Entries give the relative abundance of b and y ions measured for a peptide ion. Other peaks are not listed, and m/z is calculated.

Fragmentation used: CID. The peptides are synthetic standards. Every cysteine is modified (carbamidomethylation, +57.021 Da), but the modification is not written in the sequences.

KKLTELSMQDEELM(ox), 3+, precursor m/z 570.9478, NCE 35
```
> 166.053(14) [y1]
> 236.168(1) [b4++]
> 257.197(1) [b2]
> 279.137(16) [y2]
> 300.689(1) [b5++]
> 357.231(12) [b6++]
> 370.281(2) [b3]
> 400.747(6) [b7++]
> 408.180(1) [y3]
> 466.268(8) [b8++]
> 471.329(2) [b4]
> 530.297(12) [b9++]
> 537.222(4) [y4]
> 587.810(4) [b10++]
> 600.372(2) [b5]
> 652.249(18) [y5]
> 652.332(18) [b11++]
> 713.456(4) [b6]
> 716.853(100) [b12++]
> 780.308(6) [y6]
> 791.871(2) [y13++]
> 800.488(2) [b7]
> 911.349(4) [y7]
> 931.528(1) [b8]
> 998.381(6) [y8]
> 1059.587(1) [b9]
> 1111.465(1) [y9]
> 1174.614(1) [b10]
> 1432.699(1) [b12]
```

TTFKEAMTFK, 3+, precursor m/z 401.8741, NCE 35
```
> 147.113(3) [y1]
> 198.118(1) [y3++]
> 203.103(11) [b2]
> 263.638(2) [y4++]
> 294.181(1) [y2]
> 299.157(1) [y5++]
> 304.158(1) [b5++]
> 339.676(3) [b6++]
> 350.171(3) [b3]
> 363.678(2) [y6++]
> 395.229(18) [y3]
> 405.197(1) [b7++]
> 427.726(3) [y7++]
> 455.721(1) [b8++]
> 478.266(1) [b4]
> 501.260(100) [y8++]
> 526.269(4) [y4]
> 529.255(4) [b9++]
> 551.784(15) [y9++]
> 597.307(1) [y5]
> 607.309(1) [b5]
> 678.346(2) [b6]
> 726.349(2) [y6]
> 809.386(1) [b7]
> 854.444(1) [y7]
> 910.434(1) [b8]
```

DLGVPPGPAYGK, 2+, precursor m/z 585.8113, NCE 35
```
> 204.134(1) [y2]
> 229.118(5) [b2]
> 286.140(19) [b3]
> 296.658(1) [y6++]
> 345.184(1) [y7++]
> 367.198(1) [y3]
> 385.208(40) [b4]
> 393.711(5) [y8++]
> 438.235(1) [y4]
> 443.245(1) [y9++]
> 471.756(1) [y10++]
> 482.261(1) [b5]
> 528.298(1) [y11++]
> 535.287(1) [y5]
> 579.314(1) [b6]
> 592.309(1) [y6]
> 636.335(1) [b7]
> 689.362(1) [y7]
> 786.414(100) [y8]
> 804.425(1) [b9]
> 885.483(1) [y9]
> 942.504(2) [y10]
> 967.488(1) [b10]
> 1024.510(1) [b11]
```

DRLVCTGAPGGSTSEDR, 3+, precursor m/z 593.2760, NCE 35
```
> 175.119(1) [y1]
> 193.113(1) [b3++]
> 210.098(1) [y3++]
> 272.135(1) [b2]
> 290.146(1) [y2]
> 304.138(1) [y5++]
> 347.654(1) [y6++]
> 373.187(1) [b6++]
> 376.164(1) [y7++]
> 385.219(1) [b3]
> 401.697(2) [b7++]
> 419.188(1) [y3]
> 437.216(17) [b8++]
> 453.202(100) [y9++]
> 484.288(1) [b4]
> 485.742(3) [b9++]
> 488.720(2) [y10++]
> 506.221(3) [y4]
> 514.253(3) [b10++]
> 517.231(1) [y11++]
> 542.764(4) [b11++]
> 567.755(1) [y12++]
> 586.280(1) [b12++]
> 607.268(2) [y5]
> 636.804(2) [b13++]
> 644.318(1) [b5]
> 647.770(2) [y13++]
> 680.320(2) [b14++]
> 694.300(2) [y6]
> 697.304(1) [y14++]
> 744.841(1) [b15++]
> 745.366(1) [b6]
> 751.322(3) [y7]
> 753.846(1) [y15++]
> 802.354(3) [b16++]
> 802.388(3) [b7]
> 808.343(3) [y8]
> 873.425(41) [b8]
> 905.396(17) [y9]
> 970.477(1) [b9]
> 976.433(1) [y10]
> 1027.499(1) [b10]
> 1033.454(1) [y11]
> 1084.520(1) [b11]
> 1134.502(1) [y12]
> 1171.552(1) [b12]
```